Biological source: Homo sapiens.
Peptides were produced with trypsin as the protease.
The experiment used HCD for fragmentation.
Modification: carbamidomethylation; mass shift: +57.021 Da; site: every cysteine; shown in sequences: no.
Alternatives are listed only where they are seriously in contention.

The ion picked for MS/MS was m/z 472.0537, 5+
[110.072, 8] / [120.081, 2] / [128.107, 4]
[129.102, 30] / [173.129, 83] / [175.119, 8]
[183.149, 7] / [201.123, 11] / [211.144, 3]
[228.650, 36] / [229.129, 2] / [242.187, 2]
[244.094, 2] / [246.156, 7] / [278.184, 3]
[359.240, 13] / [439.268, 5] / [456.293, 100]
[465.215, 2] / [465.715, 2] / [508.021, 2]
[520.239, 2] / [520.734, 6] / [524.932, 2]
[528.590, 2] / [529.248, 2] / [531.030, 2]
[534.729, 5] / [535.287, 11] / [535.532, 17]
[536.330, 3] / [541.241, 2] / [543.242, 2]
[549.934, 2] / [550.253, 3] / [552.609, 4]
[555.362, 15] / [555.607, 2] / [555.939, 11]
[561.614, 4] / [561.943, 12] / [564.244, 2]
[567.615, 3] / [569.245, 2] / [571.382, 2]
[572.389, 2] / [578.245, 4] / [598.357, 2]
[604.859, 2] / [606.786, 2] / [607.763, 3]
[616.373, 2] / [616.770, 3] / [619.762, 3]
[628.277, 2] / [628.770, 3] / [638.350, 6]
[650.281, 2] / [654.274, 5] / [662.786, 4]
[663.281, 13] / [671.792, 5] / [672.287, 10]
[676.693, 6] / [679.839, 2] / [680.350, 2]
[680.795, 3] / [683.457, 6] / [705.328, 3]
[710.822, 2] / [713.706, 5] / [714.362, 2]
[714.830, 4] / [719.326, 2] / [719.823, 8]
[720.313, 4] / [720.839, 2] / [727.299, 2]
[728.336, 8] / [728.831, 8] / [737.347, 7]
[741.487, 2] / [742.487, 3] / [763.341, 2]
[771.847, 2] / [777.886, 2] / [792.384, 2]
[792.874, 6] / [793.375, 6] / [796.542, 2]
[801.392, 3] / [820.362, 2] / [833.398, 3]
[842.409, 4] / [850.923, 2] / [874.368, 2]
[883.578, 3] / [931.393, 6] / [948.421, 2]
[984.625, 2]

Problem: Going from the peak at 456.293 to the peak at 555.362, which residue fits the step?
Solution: The separation is 99.069, consistent with valine (V) at residue mass 99.068.

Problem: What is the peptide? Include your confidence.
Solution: SLQDGTREGFGHSTSLKVPLAR
Assignment confidence: near certain

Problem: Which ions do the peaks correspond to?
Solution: 456.293 y4; 173.129 a2; 228.650 y4(2+); 555.362 y5; 359.240 y3; 201.123 b2; 175.119 y1; 110.072 imm H; 728.831 b14-NH3(2+); 728.336 b14-H2O(2+); 737.347 b14(2+); 246.156 y2; 183.149 int(PL-CO); 676.693 y19(3+); 683.457 y6; 638.350 y18(3+); 439.268 y4-NH3; 883.578 y8; 211.144 int(PL); 278.184 y5(2+); 536.330 y10(2+); 229.129 y2-NH3; 244.094 int(QD); 120.081 imm F; 604.859 y11(2+); 242.187 int(LK); 796.542 y7; 771.847 b15-H2O(2+); 984.625 y9

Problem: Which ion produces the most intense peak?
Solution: The peak at m/z 456.293 comes from y4, that is, the last 4 residues (PLAR), charge 1+.

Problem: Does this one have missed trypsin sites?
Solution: 2, C-terminal to R7 and K17.

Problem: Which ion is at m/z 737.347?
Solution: m/z: 737.347 | Ion: b14(2+) | Description: the first 14 residues (SLQDGTREGFGHST), charge 2+